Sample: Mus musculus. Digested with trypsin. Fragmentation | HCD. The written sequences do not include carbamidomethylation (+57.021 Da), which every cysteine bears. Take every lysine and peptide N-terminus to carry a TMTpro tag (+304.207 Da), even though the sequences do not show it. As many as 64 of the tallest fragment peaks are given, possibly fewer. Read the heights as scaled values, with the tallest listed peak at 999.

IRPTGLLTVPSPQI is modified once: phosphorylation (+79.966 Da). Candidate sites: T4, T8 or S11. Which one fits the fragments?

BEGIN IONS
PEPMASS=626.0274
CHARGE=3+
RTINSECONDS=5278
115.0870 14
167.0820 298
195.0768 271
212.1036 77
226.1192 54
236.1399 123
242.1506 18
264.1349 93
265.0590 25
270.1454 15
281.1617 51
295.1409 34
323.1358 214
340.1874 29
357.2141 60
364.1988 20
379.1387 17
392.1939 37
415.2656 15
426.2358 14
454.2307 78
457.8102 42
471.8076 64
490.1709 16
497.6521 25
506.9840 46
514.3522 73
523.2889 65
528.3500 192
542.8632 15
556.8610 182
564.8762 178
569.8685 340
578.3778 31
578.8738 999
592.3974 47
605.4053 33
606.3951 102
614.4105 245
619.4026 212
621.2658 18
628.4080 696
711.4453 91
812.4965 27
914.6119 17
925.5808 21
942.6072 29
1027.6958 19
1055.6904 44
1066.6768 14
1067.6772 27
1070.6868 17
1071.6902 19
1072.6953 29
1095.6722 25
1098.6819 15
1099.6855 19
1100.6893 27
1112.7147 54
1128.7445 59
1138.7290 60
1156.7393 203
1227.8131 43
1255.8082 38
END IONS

The modification is assigned to S11: IRPTGLLTVPS[+79.9663]PQI. Supporting ion data: b8++ at 578.8738, b9++ at 628.4080 and b8 at 1156.7393. Fit: S11, not T8. Putting the modification on S11 matches b8++ at 578.8738, b9++ at 628.4080 and b8 at 1156.7393; putting it on T4 does not.

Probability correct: 99%
Interpreted peaks: 578.8738 -> b8++, 628.4080 -> b9++, 569.8685 -> b8-H2O++, 619.4026 -> b9-H2O++, 1156.7393 -> b8, 528.3500 -> b7++, 711.4453 -> b11-H3PO4++, 523.2889 -> y5-H3PO4, 471.8076 -> b6++, 1138.7290 -> b8-H2O, 357.2141 -> y3, 1128.7445 -> a8, 226.1192 -> int. PQ, 1055.6904 -> b7, 1227.8131 -> a9, 1255.8082 -> b9, 942.6072 -> b6, 340.1874 -> y3-NH3, 812.4965 -> b5-NH3, 265.0590 -> int. PS[+79.9663], 925.5808 -> b6-NH3, 1027.6958 -> a7, 242.1506 -> y2-H2O, 621.2658 -> y5, 914.6119 -> a6, 490.1709 -> int. PS[+79.9663]PQ, 415.2656 -> b5++, 426.2358 -> y4-H3PO4